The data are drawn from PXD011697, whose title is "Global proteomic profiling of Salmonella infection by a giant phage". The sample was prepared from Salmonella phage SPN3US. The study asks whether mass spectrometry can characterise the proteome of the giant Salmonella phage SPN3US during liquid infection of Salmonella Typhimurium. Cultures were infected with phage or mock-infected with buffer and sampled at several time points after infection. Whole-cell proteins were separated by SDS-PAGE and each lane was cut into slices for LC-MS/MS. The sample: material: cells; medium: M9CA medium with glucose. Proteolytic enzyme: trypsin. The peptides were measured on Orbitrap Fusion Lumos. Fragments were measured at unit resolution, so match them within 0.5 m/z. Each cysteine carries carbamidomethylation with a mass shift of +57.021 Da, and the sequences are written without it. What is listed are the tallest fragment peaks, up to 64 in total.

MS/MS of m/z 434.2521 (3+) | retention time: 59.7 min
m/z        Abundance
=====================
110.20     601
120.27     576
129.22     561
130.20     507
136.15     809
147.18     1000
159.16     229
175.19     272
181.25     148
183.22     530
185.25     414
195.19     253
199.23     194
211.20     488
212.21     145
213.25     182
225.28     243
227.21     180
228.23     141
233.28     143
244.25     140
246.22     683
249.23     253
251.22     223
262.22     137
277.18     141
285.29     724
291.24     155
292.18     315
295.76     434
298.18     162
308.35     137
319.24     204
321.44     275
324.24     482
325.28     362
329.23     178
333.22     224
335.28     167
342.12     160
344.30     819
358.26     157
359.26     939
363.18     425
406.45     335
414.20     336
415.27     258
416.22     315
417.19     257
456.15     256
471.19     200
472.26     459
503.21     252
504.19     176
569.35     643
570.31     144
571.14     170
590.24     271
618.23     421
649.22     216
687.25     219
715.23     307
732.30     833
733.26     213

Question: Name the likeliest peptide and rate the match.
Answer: YLHGFNPIIVK
Match probability: 0.99

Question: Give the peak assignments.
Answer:
- 110.20: Imm-H
- 136.15: Imm-Y
- 147.18: y1
- 246.22: y2
- 277.18: b2
- 285.29: y5^2+
- 359.26: y3
- 414.20: b3
- 416.22: y7^2+
- 471.19: b4
- 472.26: y4
- 569.35: y5 or y10^2+
- 618.23: b5
- 732.30: b6
- 733.26: b6 M+1

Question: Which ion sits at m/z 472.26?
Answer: It is y4 at m/z 472.26: the last 4 residues (IIVK), charge 1+.